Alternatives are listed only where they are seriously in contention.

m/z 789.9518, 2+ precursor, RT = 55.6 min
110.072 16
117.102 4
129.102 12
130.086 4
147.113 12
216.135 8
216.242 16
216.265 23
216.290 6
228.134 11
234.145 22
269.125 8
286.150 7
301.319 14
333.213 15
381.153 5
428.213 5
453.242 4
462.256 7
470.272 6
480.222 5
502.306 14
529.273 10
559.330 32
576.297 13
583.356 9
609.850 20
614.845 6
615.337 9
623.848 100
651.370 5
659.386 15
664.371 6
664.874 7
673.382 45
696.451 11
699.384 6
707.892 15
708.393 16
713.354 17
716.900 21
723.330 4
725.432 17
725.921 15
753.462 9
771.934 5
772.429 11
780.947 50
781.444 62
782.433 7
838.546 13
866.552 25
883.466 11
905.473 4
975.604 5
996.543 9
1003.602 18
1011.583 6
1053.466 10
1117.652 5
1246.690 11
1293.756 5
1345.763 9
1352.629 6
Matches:
#1 ERLAILGIHNEVSK (0.99)
Formula: C69H119N21O21
Mass error: +0.1 ppm
Intensity explained: 76%
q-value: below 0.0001
Protein: Alpha-actinin-1 (Actn1, Q7TPR4)
Measured neutral mass: 1577.889 Da
Peaks accounted for:
110.072 16 immonium H
117.102 4 ?
129.102 12 y_1-H2O
130.086 4 y_1-NH3
147.113 12 y_1
216.135 8 y_2-H2O
216.242 16 ?
216.265 23 ?
216.290 6 ?
228.134 11 ?
234.145 22 y_2
269.125 8 b_2-NH3
286.150 7 b_2
301.319 14 ?
333.213 15 y_3
381.153 5 internal-HNE
428.213 5 ?
453.242 4 b_4-NH3
462.256 7 y_4
470.272 6 b_4
480.222 5 internal-HNEV
502.306 14 b_9^2+
529.273 10 ?
559.330 32 b_10^2+
576.297 13 y_5
583.356 9 b_5
609.850 20 ?
614.845 6 b_11-H2O^2+
615.337 9 b_11-NH3^2+
623.848 100 b_11^2+
651.370 5 ?
659.386 15 ?
664.371 6 b_12-H2O^2+
664.874 7 b_12-NH3^2+
673.382 45 b_12^2+
696.451 11 ?
699.384 6 ?
707.892 15 b_13-H2O^2+
708.393 16 b_13-NH3^2+
713.354 17 y_6
716.900 21 b_13^2+
723.330 4 ?
725.432 17 y_13^2+
725.921 15 ?
753.462 9 b_7
771.934 5 ?
772.429 11 ?
780.947 50 prec-H2O^2+
781.444 62 prec-NH3^2+
782.433 7 ?
838.546 13 a_8
866.552 25 b_8
883.466 11 y_8
905.473 4 ?
975.604 5 a_9
996.543 9 y_9
1003.602 18 b_9
1011.583 6 ?
1053.466 10 ?
1117.652 5 b_10
1246.690 11 b_11
1293.756 5 y_12
1345.763 9 b_12
1352.629 6 ?

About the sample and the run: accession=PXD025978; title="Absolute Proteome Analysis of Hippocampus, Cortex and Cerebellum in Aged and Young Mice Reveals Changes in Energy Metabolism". Species: Mus musculus. Recorded for this sample: strain: C57BL/10J; extract: SDS lysate, MED FASP LysC and trypsin digest. Cleavage enzyme: trypsin. These are HCD spectra acquired on Q Exactive HF.